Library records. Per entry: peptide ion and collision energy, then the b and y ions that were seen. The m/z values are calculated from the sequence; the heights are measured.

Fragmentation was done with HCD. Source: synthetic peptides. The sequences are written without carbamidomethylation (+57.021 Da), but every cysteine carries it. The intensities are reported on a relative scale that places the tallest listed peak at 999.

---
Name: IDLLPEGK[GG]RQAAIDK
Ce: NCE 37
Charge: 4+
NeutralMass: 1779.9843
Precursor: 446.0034
mz: [229.118,663.860,262.140,147.113,342.202,446.261,550.812,615.333,375.224,442.909,1100.617,1229.660,522.301,720.402,517.298]
intensity: [999,819,749,519,250,250,200,180,170,150,90,80,70,70,50]
ann: ["b2","y11(2+)","y2","y1","b3","y4","y9(2+)","y10(2+)","y3","y11(3+)","y9","y10","y8(2+)","y12(2+)","y5"]

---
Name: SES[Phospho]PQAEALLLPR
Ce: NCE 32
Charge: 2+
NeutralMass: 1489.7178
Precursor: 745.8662
mz: [554.330,882.541,272.172,811.504,385.256,1107.652,682.461,1010.599,498.340,611.424,175.119,384.080]
intensity: [999,829,659,519,509,460,450,370,300,200,180,120]
ann: ["y10(2+)","y8","y2","y7","y3","y10","y6","y9","y4","y5","y1","b3"]

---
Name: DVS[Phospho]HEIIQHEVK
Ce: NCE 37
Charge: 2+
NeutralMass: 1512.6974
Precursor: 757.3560
mz: [246.181,512.283,995.552,866.509,147.113,753.425,375.224,640.341,699.842,566.809,648.203,761.287,215.103,570.248,874.371,1132.611,634.769,1002.429,519.160]
intensity: [999,799,799,789,659,619,420,360,260,230,180,160,110,100,100,80,70,70,40]
ann: ["y2","y4","y8","y7","y1","y6","y3","y5","y11(2+)","y9(2+)","b5","b6","b2","b9(2+)","b7","y9","b10(2+)","b8","b4"]

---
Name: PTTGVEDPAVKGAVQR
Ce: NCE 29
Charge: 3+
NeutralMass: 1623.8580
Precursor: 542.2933
mz: [463.283,713.886,764.410,530.305,663.362,700.315,658.399,199.108,925.558,585.317,520.796,634.852,757.468,868.405,329.703,379.238,456.245,175.119,1040.585,1169.627,357.177,473.283,828.505,967.473,300.155,402.246,414.756]
intensity: [999,629,340,320,260,210,150,140,140,120,60,60,60,50,40,40,40,30,30,30,20,20,20,20,10,10,10]
ann: ["y9(2+)","y14(2+)","y15(2+)","y5","y13(2+)","b7","y6","b2","y9","y11(2+)","y10(2+)","y12(2+)","y7","b9","y6(2+)","y7(2+)","b5","y1","y10","y11","b4","y4","y8","b10","b3","y3","y8(2+)"]

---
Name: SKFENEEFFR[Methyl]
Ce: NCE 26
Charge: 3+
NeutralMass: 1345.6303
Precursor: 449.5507
mz: [483.271,336.203,612.314,189.135,216.134,735.331,242.139,492.245,606.288,741.357,864.373,363.203,368.169,303.648,855.400,630.306]
intensity: [999,460,390,200,130,130,100,100,90,60,50,40,40,30,30,20]
ann: ["y3","y2","y4","y1","b2","b6","y3(2+)","b4","b5","y5","b7","b3","b6(2+)","b5(2+)","y6","y9(2+)"]

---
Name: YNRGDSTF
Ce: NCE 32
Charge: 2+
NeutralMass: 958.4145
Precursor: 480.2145
mz: [166.086,606.263,794.343,693.295,267.134,796.358,434.215,682.315,278.114,303.635,491.236,347.151]
intensity: [999,569,470,370,150,140,80,50,30,30,30,10]
ann: ["y1","b5","b7","b6","y2","y7","b3","y6","b2","b5(2+)","b4","b6(2+)"]

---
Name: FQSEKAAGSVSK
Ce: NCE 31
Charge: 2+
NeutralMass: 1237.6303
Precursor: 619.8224
mz: [234.145,619.341,906.432,1005.500,147.113,548.304,477.267,1092.532,276.134,333.213,546.770,762.378,691.341]
intensity: [999,500,350,320,310,290,250,230,170,160,140,140,120]
ann: ["y2","y7","b9","b10","y1","y6","y5","b11","b2","y3","b11(2+)","b7","b6"]

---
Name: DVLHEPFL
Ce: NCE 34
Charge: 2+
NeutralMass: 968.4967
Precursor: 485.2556
mz: [594.288,132.102,691.341,465.246,838.409,279.170,215.103,376.223,755.409,297.648,505.266,642.325]
intensity: [999,719,599,430,320,190,170,90,60,40,40,30]
ann: ["b5","y1","b6","b4","b7","y2","b2","y3","y6","b5(2+)","y4","y5"]

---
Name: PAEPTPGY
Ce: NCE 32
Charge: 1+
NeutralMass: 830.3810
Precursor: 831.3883
mz: [336.155,298.140,496.240,534.256,169.097,395.193,437.203,239.103,650.314,663.298]
intensity: [999,390,150,150,140,80,80,20,10,10]
ann: ["y3","b3","b5","y5","b2","b4","y4","y2","b7","y6"]

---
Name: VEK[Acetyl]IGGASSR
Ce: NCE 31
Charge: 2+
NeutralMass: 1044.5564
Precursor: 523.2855
mz: [534.263,647.347,399.224,817.453,229.118,409.230,477.242,946.495,349.183,175.119,420.220,473.751,512.308,262.151]
intensity: [999,579,460,290,100,100,100,40,30,20,20,20,20,10]
ann: ["y6","y7","b3","y8","b2","y8(2+)","y5","y9","y3","y1","y4","y9(2+)","b4","y2"]